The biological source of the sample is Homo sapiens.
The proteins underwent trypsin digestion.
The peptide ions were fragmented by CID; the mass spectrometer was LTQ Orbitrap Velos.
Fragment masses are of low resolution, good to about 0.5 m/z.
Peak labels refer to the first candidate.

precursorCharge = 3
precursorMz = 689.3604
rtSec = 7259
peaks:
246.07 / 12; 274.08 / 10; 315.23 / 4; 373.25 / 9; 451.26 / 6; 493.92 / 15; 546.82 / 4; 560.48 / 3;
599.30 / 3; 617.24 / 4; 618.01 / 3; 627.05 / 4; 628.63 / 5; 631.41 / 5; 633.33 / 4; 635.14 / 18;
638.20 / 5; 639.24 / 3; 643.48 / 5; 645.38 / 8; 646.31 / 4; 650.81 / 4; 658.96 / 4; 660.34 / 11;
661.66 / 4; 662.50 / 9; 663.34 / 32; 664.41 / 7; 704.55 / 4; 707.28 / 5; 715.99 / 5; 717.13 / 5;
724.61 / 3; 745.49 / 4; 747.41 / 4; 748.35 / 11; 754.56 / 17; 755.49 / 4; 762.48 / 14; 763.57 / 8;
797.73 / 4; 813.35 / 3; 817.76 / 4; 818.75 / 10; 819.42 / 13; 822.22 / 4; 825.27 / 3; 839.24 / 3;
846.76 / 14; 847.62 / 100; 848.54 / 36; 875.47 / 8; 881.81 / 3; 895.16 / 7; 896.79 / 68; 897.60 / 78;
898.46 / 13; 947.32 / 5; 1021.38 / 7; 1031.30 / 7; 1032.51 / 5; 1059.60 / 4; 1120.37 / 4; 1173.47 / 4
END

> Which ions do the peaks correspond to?
y2 +C(cam)K(+8): 315.23
y3 +K(+8): 451.26
y5 +PD: 663.34
y6 +V: 762.48
y7 +L: 875.47
y9 +AL: 1059.60
y11++ +SD: 631.41
y13++ +FV: 754.56
y14++ +E: 819.42
y15++ +G: 847.62
y16++ +V: 896.79
b2 +C(cam)L: 274.08
b3 +V: 373.25
y5-H2O: 645.38
a2: 246.07
y5 isotope: 664.41
y6 isotope: 763.57

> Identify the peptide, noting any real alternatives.
C(cam)LVGEFVSDALLVPDK(+8)C(cam)K(+8) [0.99]

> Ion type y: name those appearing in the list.
y2, y3, y5, y6, y7, y9, y11, y13, y14, y15 and y16.

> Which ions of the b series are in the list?
b2 and b3.

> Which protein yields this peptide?
Amyloid-beta precursor protein (APP, P05067), residues 117 to 134.

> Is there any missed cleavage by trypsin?
Zero missed sites.